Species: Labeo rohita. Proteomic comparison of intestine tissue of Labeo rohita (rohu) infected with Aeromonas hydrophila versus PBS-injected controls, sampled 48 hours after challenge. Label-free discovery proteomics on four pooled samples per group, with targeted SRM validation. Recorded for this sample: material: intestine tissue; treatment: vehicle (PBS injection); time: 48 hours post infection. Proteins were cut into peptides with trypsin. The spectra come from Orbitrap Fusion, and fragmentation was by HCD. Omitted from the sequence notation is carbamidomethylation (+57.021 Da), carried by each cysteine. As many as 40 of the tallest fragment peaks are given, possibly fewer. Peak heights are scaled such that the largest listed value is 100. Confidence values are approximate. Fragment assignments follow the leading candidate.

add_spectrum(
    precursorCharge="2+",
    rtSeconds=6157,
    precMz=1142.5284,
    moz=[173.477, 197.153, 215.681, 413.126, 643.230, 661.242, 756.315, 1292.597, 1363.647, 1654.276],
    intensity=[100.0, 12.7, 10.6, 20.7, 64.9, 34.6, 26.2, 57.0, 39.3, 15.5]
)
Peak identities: 413.126 = b4, 643.230 = b6-H2O, 661.242 = b6, 756.315 = b7-H2O, 1292.597 = y12, 1363.647 = y13
What it could be:
1. (-17.03)-QEGDFTLFAPTDEAFAGLSER, tentative